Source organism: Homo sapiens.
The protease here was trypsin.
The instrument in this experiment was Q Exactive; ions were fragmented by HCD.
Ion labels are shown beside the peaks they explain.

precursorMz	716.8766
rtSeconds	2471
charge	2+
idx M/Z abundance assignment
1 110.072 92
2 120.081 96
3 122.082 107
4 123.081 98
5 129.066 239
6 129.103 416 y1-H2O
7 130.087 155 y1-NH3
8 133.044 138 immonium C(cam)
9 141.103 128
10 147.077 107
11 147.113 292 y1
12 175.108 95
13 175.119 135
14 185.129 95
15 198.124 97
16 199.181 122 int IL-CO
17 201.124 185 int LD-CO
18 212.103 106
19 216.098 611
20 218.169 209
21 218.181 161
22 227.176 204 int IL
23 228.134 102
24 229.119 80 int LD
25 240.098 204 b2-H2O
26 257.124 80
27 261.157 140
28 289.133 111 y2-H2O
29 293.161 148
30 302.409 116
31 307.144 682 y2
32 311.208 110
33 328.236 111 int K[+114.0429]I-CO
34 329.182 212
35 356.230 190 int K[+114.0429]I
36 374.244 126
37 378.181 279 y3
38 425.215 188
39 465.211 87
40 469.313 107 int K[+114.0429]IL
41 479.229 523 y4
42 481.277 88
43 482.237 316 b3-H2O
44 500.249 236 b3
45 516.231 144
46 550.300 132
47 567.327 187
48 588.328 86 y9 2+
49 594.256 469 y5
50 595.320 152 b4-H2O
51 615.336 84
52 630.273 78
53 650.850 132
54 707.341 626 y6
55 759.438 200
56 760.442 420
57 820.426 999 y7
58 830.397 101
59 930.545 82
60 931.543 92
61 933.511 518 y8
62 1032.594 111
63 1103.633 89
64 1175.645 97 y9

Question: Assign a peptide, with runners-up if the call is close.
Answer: EQK[+114.0429]ILLDTAC[+57.0215]K
Match probability: 99%

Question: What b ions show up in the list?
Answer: b3.